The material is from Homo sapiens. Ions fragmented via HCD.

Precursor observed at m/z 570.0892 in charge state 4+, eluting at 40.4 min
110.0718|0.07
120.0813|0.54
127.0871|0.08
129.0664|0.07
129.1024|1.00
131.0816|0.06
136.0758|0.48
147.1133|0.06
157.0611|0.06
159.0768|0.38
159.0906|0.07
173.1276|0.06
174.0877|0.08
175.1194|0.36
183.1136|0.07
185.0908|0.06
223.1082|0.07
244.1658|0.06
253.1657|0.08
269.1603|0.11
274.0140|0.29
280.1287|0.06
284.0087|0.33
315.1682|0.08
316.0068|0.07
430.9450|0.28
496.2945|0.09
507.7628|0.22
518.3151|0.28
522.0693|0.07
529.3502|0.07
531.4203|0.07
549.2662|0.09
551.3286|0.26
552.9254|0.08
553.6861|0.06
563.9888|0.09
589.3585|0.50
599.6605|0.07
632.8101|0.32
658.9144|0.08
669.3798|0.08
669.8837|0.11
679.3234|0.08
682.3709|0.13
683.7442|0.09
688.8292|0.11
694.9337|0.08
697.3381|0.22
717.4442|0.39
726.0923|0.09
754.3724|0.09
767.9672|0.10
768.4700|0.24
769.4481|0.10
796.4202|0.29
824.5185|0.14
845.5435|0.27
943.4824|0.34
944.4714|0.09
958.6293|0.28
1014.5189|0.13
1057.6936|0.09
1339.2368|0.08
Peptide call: TGANTGKIFAMKVLKKAMIVR, 99%
Modified residues: none
Elemental formula: C102H181N29O25S2
Calculated mass: 2276.3225 Da
Precursor mass error: +2.3 ppm
Cleavages seen: 12 of 20
Source protein: Ribosomal protein S6 kinase beta-1 (RPS6KB1, P23443)
Position in protein: 112-132
Organism: Homo sapiens
Observed mass: 2276.328 Da
Ion assignments:
* 120.0813 = immonium F
* 131.0816 = a2
* 159.0768 = b2
* 175.1194 = y1
* 518.3151 = y4
* 529.3502 = y9^2+
* 589.3585 = y5
* 658.9144 = y11^2+
* 717.4442 = y6
* 726.0923 = y20^3+
* 767.9672 = y13^2+
* 824.5185 = y14^2+
* 845.5435 = y7
* 943.4824 = b10-18
* 944.4714 = b10-17
* 958.6293 = y8
* 1057.6936 = y9